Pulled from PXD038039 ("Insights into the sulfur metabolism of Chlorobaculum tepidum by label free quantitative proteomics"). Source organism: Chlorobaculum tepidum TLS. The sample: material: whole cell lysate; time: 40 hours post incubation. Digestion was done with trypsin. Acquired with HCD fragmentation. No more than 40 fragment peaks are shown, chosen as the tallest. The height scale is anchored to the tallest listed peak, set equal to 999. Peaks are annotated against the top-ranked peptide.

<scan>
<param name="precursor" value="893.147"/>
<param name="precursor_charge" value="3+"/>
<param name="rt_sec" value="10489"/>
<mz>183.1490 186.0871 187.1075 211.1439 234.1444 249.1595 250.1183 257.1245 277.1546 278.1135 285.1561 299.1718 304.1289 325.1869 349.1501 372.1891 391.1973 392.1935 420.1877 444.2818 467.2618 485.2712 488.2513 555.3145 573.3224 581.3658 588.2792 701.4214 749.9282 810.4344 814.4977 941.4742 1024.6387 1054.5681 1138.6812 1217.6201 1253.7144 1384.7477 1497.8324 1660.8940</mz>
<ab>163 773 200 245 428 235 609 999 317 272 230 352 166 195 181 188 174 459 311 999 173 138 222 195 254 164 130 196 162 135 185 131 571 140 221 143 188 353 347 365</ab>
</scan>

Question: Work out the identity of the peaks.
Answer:
257.12: b(3)
444.28: y(4)
186.09: int. AN
250.12: int. NY-CO
1024.64: y(9)
392.19: a(4)
234.14: y(2)
1660.89: y(14)
1384.75: y(12)
299.17: int. GQI
1497.83: y(13)
277.15: int. YL
420.19: b(4)
278.11: int. NY
573.32: y(5)
211.14: int. PL
249.16: int. YL-CO
285.16: int. VGQ
1138.68: y(10)
187.11: int. SV
701.42: y(6)
325.19: int. NPL
555.31: y(5)-H2O
372.19: int. SVGQ
1253.71: y(11)
814.50: y(7)
349.15: int. ANY
391.20: int. NYL
581.37: int. PLLKE
183.15: int. PL-CO

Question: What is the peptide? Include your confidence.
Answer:
- AANYLSVGQIYLMDNPLLKEPLSK - confident, 98%

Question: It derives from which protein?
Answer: Probable phosphoketolase (CT1524, Q8KCA0), residues 22 to 45.

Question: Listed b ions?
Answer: b3 and b4.